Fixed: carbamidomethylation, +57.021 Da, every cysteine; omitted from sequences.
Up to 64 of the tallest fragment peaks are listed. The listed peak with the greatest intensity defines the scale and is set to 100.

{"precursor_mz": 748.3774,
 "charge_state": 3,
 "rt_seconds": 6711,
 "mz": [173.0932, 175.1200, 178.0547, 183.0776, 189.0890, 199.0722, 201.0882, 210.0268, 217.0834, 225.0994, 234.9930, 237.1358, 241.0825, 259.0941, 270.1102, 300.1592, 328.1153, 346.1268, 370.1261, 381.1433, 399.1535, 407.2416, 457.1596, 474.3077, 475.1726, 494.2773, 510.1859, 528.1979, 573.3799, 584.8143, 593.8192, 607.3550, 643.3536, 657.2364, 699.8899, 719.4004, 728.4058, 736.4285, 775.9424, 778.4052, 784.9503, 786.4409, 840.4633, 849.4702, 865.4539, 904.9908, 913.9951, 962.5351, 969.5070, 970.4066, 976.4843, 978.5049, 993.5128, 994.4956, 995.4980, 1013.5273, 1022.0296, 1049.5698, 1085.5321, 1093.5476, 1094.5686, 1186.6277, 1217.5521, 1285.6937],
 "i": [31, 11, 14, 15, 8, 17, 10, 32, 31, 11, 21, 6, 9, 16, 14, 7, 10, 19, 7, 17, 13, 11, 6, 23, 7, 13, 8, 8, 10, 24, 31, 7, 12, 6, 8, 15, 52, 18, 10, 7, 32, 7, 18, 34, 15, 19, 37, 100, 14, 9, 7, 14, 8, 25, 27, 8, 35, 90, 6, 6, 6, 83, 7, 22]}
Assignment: EASEEELGLVHSPEYVSLVR, probability 99%
Formula: C98H155N25O35
Theoretical neutral mass: 2242.1117 Da
Matched intensity: 77%
Neutral mass: 2242.110 Da
Order not fixed by the main ion series: E1-A2, P13-Y15, S17-V19
Fragment annotation: [(173.0932, "a(2)"), (175.1200, "y(1)"), (183.0776, "b(2)-H2O"), (189.0890, "internal SE-CO"), (199.0722, "internal SE-H2O"), (201.0882, "b(2)"), (217.0834, "internal SE"), (225.0994, "internal HS"), (237.1358, "internal VH"), (241.0825, "internal EE-H2O"), (259.0941, "internal EE"), (270.1102, "b(3)-H2O"), (300.1592, "internal ELG"), (328.1153, "internal SEE-H2O"), (346.1268, "internal SEE"), (399.1535, "b(4)-H2O"), (407.2416, "internal GLVH"), (474.3077, "y(4)"), (475.1726, "internal SEEE"), (528.1979, "b(5)-H2O"), (573.3799, "y(5)"), (584.8143, "y(10)-H2O++"), (593.8192, "y(10)++"), (643.3536, "y(11)++"), (657.2364, "b(6)-H2O"), (699.8899, "y(12)++"), (728.4058, "y(13)++"), (775.9424, "y(14)-H2O++"), (784.9503, "y(14)++"), (840.4633, "y(15)-H2O++"), (849.4702, "y(15)++"), (904.9908, "y(16)-H2O++"), (913.9951, "y(16)++"), (962.5351, "y(8)"), (969.5070, "y(17)-H2O++"), (976.4843, "b(18)-H2O++"), (978.5049, "y(17)++"), (1013.5273, "y(18)-NH3++"), (1022.0296, "y(18)++"), (1049.5698, "y(9)"), (1186.6277, "y(10)"), (1285.6937, "y(11)")]

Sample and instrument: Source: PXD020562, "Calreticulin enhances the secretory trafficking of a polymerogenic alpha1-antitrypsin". Sample organism: Homo sapiens. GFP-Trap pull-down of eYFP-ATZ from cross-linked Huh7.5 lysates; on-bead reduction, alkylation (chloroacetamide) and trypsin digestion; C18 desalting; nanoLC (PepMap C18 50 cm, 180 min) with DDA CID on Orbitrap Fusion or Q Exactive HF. Digest: trypsin. Fragmentation | HCD.